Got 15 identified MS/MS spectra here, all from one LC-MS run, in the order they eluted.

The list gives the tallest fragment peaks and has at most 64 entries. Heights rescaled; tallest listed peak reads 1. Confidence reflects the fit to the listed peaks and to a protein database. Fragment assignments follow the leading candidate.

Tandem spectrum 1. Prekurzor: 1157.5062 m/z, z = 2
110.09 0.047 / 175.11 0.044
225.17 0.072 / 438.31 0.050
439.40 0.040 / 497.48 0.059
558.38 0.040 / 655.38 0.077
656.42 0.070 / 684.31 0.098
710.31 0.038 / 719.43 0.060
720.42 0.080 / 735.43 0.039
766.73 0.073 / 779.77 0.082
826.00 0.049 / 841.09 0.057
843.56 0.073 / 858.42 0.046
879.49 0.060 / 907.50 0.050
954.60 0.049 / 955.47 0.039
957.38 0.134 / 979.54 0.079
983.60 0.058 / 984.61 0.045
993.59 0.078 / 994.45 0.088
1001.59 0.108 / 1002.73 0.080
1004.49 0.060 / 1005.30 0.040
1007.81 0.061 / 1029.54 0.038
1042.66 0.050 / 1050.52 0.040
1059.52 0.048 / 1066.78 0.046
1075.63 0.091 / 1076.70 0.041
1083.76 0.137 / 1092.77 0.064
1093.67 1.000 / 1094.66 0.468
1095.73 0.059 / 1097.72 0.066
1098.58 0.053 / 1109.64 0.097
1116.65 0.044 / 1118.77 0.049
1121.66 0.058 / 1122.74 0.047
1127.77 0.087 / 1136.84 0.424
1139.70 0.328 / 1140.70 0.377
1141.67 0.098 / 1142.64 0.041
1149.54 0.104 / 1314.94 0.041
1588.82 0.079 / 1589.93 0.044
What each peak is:
735.43 → y9+
879.49 → y11+
1042.66 → y12+
1588.82 → y20+
225.17 → b2+
1075.63 → b27-H2O++
1589.93 → y20+ iso1
Potential peptides:
1. HSSGGGSRGGSSSGGGYGSGGGGSSSVK | 90%
Formula: C88H140N34O40; Theoretical neutral mass: 2312.9966 Da; Error: +0.5 ppm; Observed mass: 2312.998 Da

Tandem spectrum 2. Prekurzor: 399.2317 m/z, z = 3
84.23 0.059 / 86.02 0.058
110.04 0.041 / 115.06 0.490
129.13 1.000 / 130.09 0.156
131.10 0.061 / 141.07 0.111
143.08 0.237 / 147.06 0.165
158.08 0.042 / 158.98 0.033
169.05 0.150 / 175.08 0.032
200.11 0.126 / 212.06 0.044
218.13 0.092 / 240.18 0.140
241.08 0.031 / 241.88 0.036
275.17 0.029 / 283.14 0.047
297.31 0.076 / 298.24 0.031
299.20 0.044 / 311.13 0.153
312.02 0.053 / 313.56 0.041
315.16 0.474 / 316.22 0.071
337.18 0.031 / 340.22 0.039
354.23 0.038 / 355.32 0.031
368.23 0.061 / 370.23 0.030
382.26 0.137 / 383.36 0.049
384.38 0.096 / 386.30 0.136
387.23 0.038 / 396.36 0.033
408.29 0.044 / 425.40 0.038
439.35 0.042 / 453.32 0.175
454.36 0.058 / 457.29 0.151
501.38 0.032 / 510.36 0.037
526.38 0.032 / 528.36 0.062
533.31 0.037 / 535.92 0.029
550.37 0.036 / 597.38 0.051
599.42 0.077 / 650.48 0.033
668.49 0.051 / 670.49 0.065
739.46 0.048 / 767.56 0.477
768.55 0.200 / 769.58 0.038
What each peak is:
147.06 → y1+
218.13 → y2+
315.16 → y3+
386.30 → y4+
457.29 → y5+
528.36 → y6+
599.42 → y7+
670.49 → y8+
767.56 → y9+
384.38 → y9++
143.08 → b2+
526.38 → b6+
597.38 → b7+
668.49 → b8+
739.46 → b9+
129.13 → y1-H2O+
200.11 → y2-H2O+
368.23 → y4-H2O+
510.36 → y6-H2O+
283.14 → b4-H2O+
115.06 → a2+
387.23 → y4+ iso1
768.55 → y9+ iso1
Potential peptides:
1. AASAKPAAAAAPAK | 99%
Formula: C52H90N16O16; Theoretical neutral mass: 1194.6721 Da; Error: +1.0 ppm; Observed mass: 1194.673 Da

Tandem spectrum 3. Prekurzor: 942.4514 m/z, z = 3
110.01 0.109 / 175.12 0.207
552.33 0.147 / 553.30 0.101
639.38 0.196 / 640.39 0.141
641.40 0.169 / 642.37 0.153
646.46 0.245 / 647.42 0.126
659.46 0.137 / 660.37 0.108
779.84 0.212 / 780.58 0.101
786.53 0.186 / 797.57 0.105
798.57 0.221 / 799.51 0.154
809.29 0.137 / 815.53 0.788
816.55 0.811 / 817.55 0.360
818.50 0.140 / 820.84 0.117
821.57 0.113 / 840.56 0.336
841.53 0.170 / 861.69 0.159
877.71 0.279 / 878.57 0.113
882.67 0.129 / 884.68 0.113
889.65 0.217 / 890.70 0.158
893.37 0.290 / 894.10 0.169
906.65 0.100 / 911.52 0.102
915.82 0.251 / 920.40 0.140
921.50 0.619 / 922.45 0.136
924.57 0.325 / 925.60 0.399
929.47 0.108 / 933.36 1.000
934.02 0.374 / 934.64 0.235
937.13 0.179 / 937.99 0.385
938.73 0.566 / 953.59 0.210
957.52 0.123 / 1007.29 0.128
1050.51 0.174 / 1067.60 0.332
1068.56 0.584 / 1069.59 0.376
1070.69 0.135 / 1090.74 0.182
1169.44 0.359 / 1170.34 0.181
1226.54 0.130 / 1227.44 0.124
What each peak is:
175.12 → y1+
646.46 → y6+
840.56 → y8+
953.59 → y9+
820.84 → y16++
889.65 → y17++
937.99 → y18++
1169.44 → y22++
1226.54 → y23++
937.13 → b18++
641.40 → b13-H2O++
884.68 → b26+++ or y25-H2O+++
1090.74 → y10+ or b21++
110.01 → Imm-H
647.42 → y6+ iso1
841.53 → y8+ iso1
Potential peptides:
1. GVAM[Oxidation]NPVEHPHGGGNHQHIGHPSTVSR | 90%
Formula: C118H181N43O37S; Theoretical neutral mass: 2824.3324 Da; Error: -0.0 ppm; Observed mass: 2824.332 Da

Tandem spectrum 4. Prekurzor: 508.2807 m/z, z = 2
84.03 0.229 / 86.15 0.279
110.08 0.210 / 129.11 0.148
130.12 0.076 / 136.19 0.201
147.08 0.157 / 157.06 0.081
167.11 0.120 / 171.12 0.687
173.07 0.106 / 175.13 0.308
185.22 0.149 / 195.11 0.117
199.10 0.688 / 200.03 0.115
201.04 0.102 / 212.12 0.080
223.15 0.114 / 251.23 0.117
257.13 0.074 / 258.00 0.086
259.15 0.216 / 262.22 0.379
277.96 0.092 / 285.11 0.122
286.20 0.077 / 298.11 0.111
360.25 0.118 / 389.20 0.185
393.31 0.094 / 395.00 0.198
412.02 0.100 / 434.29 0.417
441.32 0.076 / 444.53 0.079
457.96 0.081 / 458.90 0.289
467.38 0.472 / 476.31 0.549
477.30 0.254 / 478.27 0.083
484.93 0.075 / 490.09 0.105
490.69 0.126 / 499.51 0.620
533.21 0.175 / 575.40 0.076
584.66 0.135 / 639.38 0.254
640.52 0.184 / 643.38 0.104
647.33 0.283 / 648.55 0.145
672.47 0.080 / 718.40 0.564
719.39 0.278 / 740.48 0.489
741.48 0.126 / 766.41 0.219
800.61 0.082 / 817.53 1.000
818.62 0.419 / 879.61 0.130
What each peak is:
175.13 → y1+
262.22 → y2+
434.29 → y4+
533.21 → y5+
647.33 → y6+
718.40 → y7+
817.53 → y8+
458.90 → y9++
199.10 → b2+
298.11 → b3+
639.38 → b7+
157.06 → y1-H2O+
171.12 → a2+
499.51 → precursor-H2O++
719.39 → y7+ iso1
818.62 → y8+ iso1
Potential peptides:
1. VVVANVGDSR | 99%
Formula: C42H74N14O15; Theoretical neutral mass: 1014.5458 Da; Error: +1.0 ppm; Observed mass: 1014.547 Da

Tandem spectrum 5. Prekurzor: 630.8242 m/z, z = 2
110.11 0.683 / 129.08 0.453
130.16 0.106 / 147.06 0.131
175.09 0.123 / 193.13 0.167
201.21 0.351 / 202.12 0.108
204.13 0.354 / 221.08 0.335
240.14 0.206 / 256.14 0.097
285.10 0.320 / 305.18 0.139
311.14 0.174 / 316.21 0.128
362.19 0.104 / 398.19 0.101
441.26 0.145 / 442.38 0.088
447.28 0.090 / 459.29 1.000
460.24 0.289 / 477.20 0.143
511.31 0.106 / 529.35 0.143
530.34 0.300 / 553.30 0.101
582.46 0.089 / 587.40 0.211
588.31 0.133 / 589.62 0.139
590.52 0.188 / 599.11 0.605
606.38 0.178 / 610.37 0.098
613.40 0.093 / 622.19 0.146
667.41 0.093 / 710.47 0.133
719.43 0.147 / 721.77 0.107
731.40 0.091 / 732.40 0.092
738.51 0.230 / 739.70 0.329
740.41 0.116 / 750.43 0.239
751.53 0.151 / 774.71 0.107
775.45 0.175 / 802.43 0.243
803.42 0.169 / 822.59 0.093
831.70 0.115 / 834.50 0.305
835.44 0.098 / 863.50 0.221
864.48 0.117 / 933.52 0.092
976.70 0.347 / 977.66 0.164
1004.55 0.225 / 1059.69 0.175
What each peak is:
147.06 → y1+
204.13 → y2+
305.18 → y3+
362.19 → y4+
459.29 → y5+
530.34 → y6+
587.40 → y7+
750.43 → y8+
863.50 → y9+
976.70 → y10+
285.10 → b2+
398.19 → b3+
511.31 → b4+
731.40 → b6+
802.43 → b7+
129.08 → y1-H2O+
441.26 → y5-H2O+
732.40 → y8-H2O+
460.24 → y5+ iso1
751.53 → y8+ iso1
864.48 → y9+ iso1
977.66 → y10+ iso1
Potential peptides:
1. HM[Oxidation]LLYGAPGTGK | 99%
Formula: C56H89N15O16S; Theoretical neutral mass: 1259.6332 Da; Error: +0.5 ppm; Observed mass: 1259.634 Da

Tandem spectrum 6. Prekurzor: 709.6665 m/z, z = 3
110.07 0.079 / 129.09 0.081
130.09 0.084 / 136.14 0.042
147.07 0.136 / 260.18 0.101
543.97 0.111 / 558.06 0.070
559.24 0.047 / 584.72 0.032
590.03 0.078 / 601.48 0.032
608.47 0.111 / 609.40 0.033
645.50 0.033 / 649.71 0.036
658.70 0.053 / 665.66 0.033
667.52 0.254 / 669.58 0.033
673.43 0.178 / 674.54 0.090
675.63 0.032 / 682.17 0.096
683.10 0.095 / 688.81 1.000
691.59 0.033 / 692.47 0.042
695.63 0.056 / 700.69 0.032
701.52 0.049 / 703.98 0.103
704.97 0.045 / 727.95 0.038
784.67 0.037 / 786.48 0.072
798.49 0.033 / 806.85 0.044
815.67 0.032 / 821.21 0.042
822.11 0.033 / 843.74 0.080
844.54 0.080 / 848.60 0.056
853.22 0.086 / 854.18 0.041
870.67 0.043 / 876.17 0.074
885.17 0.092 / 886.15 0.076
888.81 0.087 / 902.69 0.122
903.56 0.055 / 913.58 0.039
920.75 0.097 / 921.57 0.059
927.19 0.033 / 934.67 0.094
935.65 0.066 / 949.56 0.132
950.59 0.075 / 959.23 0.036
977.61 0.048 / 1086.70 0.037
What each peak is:
147.07 → y1+
260.18 → y2+
590.03 → y10++
727.95 → y12++
673.43 → b6+
786.48 → b7+
949.56 → b8+
1086.70 → b9+
543.97 → b9++
608.47 → b10++
682.17 → b11++
885.17 → b15++
934.67 → b16++
129.09 → y1-H2O+
601.48 → y6-NH3+
703.98 → precursor-H2O+++
110.07 → Imm-H
136.14 → Imm-Y
674.54 → b6+ iso1
950.59 → b8+ iso1
Potential peptides:
1. TREGNDLYHEM[Oxidation]M[Oxidation]TTGVIK | 99%
Formula: C88H143N25O32S2; Theoretical neutral mass: 2125.9772 Da; Error: +0.2 ppm; Observed mass: 2125.978 Da

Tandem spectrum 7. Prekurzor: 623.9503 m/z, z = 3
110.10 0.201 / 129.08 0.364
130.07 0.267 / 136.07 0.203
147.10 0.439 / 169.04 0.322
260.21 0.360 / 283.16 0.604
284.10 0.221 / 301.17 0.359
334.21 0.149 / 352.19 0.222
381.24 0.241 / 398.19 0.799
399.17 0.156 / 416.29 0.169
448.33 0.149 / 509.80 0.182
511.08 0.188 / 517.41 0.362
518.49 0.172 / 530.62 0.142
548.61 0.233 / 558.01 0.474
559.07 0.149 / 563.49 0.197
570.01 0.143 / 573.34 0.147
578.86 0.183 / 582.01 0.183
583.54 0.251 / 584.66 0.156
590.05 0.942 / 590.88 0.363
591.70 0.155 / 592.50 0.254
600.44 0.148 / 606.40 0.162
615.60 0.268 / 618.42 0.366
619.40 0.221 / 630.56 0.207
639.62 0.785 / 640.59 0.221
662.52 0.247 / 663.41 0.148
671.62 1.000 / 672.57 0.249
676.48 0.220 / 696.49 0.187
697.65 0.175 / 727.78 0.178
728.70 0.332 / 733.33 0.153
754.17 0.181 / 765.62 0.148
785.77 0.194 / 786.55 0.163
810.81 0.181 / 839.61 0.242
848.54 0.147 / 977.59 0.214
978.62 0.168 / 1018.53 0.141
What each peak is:
147.10 → y1+
260.21 → y2+
416.29 → y4+
517.41 → y5+
618.42 → y6+
590.05 → y10++
671.62 → y11++
301.17 → b3+
129.08 → y1-H2O+
600.44 → y6-H2O+
283.16 → b3-H2O+
398.19 → b4-H2O+
727.78 → b12++ or y12++
110.10 → Imm-H
136.07 → Imm-Y
Potential peptides:
1. EGNDLYHEM[Oxidation]M[Oxidation]TTGVIK | 99%
Formula: C78H124N20O29S2; Theoretical neutral mass: 1868.8285 Da; Error: +0.3 ppm; Observed mass: 1868.829 Da

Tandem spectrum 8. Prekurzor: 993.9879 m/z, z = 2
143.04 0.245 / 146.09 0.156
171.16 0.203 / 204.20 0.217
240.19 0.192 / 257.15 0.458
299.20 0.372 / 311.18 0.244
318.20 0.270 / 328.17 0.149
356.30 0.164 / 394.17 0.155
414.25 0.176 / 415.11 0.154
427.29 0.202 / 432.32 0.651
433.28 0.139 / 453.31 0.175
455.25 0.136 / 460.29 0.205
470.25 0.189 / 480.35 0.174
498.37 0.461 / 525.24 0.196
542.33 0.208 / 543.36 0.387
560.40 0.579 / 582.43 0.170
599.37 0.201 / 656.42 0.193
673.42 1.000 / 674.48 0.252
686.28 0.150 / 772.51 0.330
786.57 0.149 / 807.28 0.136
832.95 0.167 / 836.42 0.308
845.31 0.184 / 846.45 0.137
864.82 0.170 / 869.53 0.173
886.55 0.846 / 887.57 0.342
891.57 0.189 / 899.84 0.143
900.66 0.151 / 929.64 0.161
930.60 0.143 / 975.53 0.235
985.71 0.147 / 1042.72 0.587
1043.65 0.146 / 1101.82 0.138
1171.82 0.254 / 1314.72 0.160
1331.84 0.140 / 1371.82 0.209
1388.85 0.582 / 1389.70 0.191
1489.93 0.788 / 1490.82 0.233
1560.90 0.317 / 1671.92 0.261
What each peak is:
204.20 → y2+
318.20 → y3+
432.32 → y4+
560.40 → y5+
673.42 → y6+
772.51 → y7+
886.55 → y8+
1042.72 → y10+
1171.82 → y11+
1331.84 → y12+
1388.85 → y13+
1489.93 → y14+
1560.90 → y15+
845.31 → y16++
171.16 → b2+
299.20 → b3+
427.29 → b4+
498.37 → b5+
599.37 → b6+
656.42 → b7+
1101.82 → b11+
1314.72 → b13+
414.25 → y4-H2O+
542.33 → y5-H2O+
543.36 → y5-NH3+
869.53 → y8-NH3+
1371.82 → y13-NH3+
1671.92 → y16-NH3+
480.35 → b5-H2O+
582.43 → b6-NH3+
143.04 → a2+
470.25 → a5+
433.28 → y4+ iso1
674.48 → y6+ iso1
887.57 → y8+ iso1
1043.65 → y10+ iso1
1389.70 → y13+ iso1
1490.82 → y14+ iso1
Potential peptides:
1. AVQQATGC[Carbamidomethyl]EGVNVLQNNGK | 99%
Formula: C80H135N27O30S; Theoretical neutral mass: 1985.9589 Da; Error: +1.2 ppm; Observed mass: 1985.961 Da

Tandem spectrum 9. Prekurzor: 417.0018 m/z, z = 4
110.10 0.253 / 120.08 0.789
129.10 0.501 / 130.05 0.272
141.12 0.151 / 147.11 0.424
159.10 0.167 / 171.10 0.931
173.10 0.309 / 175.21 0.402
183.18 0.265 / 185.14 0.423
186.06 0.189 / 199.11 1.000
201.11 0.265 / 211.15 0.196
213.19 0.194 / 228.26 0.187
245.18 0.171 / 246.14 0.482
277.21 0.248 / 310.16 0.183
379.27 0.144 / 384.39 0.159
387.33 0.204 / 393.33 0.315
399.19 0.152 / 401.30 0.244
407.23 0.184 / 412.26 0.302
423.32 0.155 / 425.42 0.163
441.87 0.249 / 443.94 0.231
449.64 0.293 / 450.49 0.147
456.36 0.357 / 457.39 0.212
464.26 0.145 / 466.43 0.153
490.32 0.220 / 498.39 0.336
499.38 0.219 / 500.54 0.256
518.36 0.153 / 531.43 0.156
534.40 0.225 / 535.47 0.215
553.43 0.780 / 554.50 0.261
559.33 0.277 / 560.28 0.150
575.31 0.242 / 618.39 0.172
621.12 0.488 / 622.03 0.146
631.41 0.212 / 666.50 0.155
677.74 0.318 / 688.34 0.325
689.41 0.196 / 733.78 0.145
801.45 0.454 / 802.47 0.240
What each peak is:
147.11 → y1+
246.14 → y2+
456.36 → y4+
553.43 → y5+
277.21 → y5++
666.50 → y6+
466.43 → y8++
621.12 → y11++
677.74 → y12++
199.11 → b2+
500.54 → b9++
129.10 → y1-H2O+
171.10 → a2+
110.10 → Imm-H
554.50 → y5+ iso1
Potential peptides:
1. VVLIGDHHQLPPIVK | 99%
Formula: C78H129N21O19; Theoretical neutral mass: 1663.9774 Da; Error: +0.4 ppm; Observed mass: 1663.978 Da

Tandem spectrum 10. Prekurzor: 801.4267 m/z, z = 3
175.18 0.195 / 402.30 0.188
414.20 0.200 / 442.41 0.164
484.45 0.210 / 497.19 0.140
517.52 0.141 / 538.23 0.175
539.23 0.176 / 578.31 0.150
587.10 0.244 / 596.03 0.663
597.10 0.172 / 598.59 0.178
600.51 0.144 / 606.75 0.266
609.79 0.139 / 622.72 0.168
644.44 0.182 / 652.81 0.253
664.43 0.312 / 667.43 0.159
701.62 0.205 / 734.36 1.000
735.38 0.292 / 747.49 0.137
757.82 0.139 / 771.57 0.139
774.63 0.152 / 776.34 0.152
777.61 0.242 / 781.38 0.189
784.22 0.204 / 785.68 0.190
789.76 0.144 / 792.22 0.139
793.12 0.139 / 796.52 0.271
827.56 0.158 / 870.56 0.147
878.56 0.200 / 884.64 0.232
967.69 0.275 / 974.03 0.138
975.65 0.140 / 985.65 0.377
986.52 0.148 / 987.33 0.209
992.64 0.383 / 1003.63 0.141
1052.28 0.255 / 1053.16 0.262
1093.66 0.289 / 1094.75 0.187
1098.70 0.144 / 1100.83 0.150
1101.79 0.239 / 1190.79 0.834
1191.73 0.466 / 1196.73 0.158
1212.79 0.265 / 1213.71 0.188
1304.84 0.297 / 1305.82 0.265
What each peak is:
175.18 → y1+
402.30 → y3+
517.52 → y4+
664.43 → y5+
777.61 → y6+
878.56 → y7+
992.64 → y8+
1093.66 → y9+
1190.79 → y10+
596.03 → y10++
1304.84 → y11+
1052.28 → y19++
442.41 → b5+
884.64 → b9+
985.65 → b10+
1098.70 → b11+
1212.79 → b12+
975.65 → y8-NH3+
667.43 → b7-NH3+
796.52 → b8-NH3+
967.69 → b10-H2O+
986.52 → b10+ iso1
1094.75 → y9+ iso1
1191.73 → y10+ iso1
1213.71 → b12+ iso1
1305.82 → y11+ iso1
Potential peptides:
1. IGEAAKNEATINPTNTLFDVKR | 99%
Formula: C104H172N30O35; Theoretical neutral mass: 2401.2601 Da; Error: -0.8 ppm; Observed mass: 2401.258 Da

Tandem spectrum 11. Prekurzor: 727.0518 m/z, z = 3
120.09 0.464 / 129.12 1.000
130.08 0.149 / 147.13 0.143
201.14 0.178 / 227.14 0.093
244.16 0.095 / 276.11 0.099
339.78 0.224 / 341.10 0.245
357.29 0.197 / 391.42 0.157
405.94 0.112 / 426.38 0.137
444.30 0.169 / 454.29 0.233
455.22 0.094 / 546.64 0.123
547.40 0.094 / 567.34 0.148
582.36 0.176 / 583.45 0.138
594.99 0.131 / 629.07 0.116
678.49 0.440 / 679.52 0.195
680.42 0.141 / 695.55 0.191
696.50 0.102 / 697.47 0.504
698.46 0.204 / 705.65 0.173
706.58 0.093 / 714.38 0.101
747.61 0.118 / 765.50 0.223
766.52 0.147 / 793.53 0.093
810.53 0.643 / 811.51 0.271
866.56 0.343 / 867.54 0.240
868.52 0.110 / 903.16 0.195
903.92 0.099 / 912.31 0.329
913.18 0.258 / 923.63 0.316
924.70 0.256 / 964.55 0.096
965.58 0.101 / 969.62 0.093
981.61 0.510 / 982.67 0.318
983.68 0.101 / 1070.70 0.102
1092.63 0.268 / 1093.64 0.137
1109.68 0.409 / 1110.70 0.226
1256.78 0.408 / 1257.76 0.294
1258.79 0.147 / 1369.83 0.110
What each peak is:
147.13 → y1+
444.30 → y4+
678.49 → y6+
339.78 → y6++
765.50 → y7+
866.56 → y8+
981.61 → y9+
1109.68 → y10+
1256.78 → y11+
629.07 → y11++
1369.83 → y12+
454.29 → b4+
697.47 → b6+
810.53 → b7+
405.94 → b7++
923.63 → b8+
1070.70 → b9+
129.12 → y1-H2O+
964.55 → y9-NH3+
1092.63 → y10-NH3+
793.53 → b7-NH3+
201.14 → a2+
357.29 → y3+ or b3+
426.38 → y4-H2O+ or a4+
903.16 → b16-H2O++ or y16-H2O++
912.31 → y16++ or b16++
120.09 → Imm-F
455.22 → b4+ iso1
679.52 → y6+ iso1
698.46 → b6+ iso1
811.51 → b7+ iso1
867.54 → y8+ iso1
982.67 → y9+ iso1
1093.64 → y10-NH3+ iso1
1110.70 → y10+ iso1
1257.76 → y11+ iso1
Potential peptides:
1. DLKPENILFQDTSPHSPIK | 99%
Formula: C98H155N25O31; Theoretical neutral mass: 2178.1321 Da; Error: +0.7 ppm; Observed mass: 2178.134 Da

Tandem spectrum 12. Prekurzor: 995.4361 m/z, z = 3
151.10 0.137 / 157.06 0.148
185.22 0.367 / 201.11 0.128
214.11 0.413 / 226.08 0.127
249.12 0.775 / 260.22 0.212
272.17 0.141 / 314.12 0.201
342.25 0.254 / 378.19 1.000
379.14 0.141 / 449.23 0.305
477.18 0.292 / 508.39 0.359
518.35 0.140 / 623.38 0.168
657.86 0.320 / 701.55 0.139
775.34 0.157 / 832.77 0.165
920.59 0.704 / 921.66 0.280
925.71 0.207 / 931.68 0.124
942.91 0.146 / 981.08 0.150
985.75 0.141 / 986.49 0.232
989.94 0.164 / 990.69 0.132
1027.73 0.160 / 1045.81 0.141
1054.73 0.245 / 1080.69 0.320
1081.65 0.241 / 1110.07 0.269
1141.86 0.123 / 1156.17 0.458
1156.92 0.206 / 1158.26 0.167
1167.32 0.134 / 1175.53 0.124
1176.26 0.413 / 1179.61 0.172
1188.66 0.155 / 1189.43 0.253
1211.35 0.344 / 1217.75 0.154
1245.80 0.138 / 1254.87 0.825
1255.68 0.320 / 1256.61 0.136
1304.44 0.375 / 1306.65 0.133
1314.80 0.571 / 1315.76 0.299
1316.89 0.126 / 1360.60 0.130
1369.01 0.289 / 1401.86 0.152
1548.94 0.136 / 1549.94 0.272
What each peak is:
260.22 → y2+
508.39 → y4+
623.38 → y5+
920.59 → y8+
1080.69 → y9+
1217.75 → y10+
1314.80 → y11+
657.86 → y11++
1401.86 → y12+
701.55 → y12++
1548.94 → y13+
775.34 → y13++
832.77 → y14++
925.71 → y16++
1054.73 → y18++
1175.53 → y20++
1211.35 → y21++
1254.87 → y22++
1304.44 → y23++
1369.01 → y24++
249.12 → b2+
378.19 → b3+
477.18 → b4+
981.08 → y17-H2O++
1245.80 → y22-H2O++
449.23 → a4+
379.14 → b3+ iso1
921.66 → y8+ iso1
1315.76 → y11+ iso1
Potential peptides:
1. TM[Oxidation]EVSANQEEADDFSPHC[Carbamidomethyl]PSIDTFLK | 99%
Formula: C126H190N32O48S2; Theoretical neutral mass: 2983.2852 Da; Error: +0.4 ppm; Observed mass: 2983.286 Da

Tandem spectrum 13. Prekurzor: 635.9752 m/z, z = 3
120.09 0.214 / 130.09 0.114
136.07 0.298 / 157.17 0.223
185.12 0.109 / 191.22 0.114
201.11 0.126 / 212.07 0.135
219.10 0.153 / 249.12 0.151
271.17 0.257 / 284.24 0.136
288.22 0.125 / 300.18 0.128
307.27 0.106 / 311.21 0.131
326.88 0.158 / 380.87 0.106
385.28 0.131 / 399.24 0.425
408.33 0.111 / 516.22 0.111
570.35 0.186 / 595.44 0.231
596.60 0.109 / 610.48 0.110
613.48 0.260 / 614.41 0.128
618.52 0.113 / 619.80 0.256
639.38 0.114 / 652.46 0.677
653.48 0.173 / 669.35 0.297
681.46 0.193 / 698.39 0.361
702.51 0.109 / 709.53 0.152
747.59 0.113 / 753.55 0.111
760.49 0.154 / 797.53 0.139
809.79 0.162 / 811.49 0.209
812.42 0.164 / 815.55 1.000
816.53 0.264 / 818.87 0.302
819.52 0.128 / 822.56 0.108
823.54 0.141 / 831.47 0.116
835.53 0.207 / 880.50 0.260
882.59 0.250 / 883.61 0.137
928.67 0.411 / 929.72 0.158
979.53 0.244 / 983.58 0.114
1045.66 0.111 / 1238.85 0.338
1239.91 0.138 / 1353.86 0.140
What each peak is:
570.35 → y4+
698.39 → y5+
811.49 → y6+
882.59 → y7+
983.58 → y8+
219.10 → b2+
880.50 → b16++
130.09 → y1-NH3+
681.46 → y5-NH3+
201.11 → b2-H2O+
300.18 → b3-H2O+
191.22 → a2+
120.09 → Imm-F
883.61 → y7+ iso1
Potential peptides:
1. MSVTFVGNSTAIQEM[Oxidation]FK | 90%
Formula: C83H132N20O27S2; Theoretical neutral mass: 1904.9012 Da; Error: +1.3 ppm; Observed mass: 1904.904 Da

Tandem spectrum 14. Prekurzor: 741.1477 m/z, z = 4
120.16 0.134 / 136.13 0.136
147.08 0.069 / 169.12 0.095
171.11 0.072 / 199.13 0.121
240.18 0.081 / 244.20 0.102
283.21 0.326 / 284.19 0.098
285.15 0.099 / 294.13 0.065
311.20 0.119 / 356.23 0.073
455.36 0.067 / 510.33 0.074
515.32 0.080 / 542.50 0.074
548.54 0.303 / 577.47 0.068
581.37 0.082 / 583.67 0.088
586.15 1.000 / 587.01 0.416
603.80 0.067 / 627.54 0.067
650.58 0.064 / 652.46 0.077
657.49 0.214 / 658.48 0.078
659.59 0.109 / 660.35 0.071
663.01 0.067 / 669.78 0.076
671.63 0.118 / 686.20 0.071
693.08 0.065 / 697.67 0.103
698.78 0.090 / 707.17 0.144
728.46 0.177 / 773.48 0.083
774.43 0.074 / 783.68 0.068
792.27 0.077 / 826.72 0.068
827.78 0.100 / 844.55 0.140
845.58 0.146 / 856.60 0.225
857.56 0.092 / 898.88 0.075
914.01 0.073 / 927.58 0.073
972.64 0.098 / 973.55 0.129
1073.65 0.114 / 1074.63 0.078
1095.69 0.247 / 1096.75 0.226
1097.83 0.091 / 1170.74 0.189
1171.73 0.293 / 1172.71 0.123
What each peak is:
147.08 → y1+
244.20 → y2+
515.32 → y5+
586.15 → y6+
657.49 → y7+
728.46 → y8+
856.60 → y10+
927.58 → y11+
1095.69 → y13+
548.54 → y13++
671.63 → b12++
707.17 → b13++
827.78 → b16++
120.16 → Imm-F
587.01 → y6+ iso1
658.48 → y7+ iso1
857.56 → y10+ iso1
Potential peptides:
1. IKDILENPEAFAAVAAAAAPAAGAAAAAEAPK | 99%
Formula: C132H213N35O42; Theoretical neutral mass: 2960.5607 Da; Error: +0.3 ppm; Observed mass: 2960.562 Da

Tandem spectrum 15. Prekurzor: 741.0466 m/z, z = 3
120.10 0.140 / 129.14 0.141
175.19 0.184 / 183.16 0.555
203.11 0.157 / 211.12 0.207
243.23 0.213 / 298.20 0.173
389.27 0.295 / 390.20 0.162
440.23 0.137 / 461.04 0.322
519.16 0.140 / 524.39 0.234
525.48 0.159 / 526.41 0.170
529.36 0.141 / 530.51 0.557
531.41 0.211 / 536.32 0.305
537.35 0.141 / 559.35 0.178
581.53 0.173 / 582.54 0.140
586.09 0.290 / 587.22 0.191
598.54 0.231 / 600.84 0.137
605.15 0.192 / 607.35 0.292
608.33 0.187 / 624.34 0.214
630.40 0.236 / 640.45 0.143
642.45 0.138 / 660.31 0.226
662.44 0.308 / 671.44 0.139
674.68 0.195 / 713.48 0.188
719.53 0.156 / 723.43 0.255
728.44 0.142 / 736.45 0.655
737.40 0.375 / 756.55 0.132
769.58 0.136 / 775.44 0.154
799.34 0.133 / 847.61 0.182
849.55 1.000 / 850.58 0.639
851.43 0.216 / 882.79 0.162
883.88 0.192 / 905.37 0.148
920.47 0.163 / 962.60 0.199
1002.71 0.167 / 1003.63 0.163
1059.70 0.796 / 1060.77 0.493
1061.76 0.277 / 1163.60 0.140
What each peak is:
389.27 → y4+
536.32 → y5+
607.35 → y6+
736.45 → y7+
849.55 → y8+
962.60 → y9+
1059.70 → y10+
530.51 → y10++
203.11 → b2+
559.35 → b5+
660.31 → b6+
920.47 → b8+
630.40 → b12++
1002.71 → b19++
129.14 → y1-H2O+
298.20 → b3-H2O+
175.19 → a2+
642.45 → b6-H2O+ or y13-H2O++
120.10 → Imm-F
537.35 → y5+ iso1
737.40 → y7+ iso1
850.58 → y8+ iso1
Potential peptides:
1. TTIQDTIM[Oxidation]AGNPILEAFGNAK | 99%
Formula: C96H157N25O33S; Theoretical neutral mass: 2220.1096 Da; Error: +3.7 ppm; Observed mass: 2220.118 Da

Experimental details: Sample species: Toxoplasma gondii. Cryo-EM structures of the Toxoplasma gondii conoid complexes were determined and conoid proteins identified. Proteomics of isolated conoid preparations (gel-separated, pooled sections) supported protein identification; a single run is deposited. Proteins were digested with trypsin. Mass spectrometer: Orbitrap Eclipse. Fragment masses are of low resolution, good to about 0.5 m/z.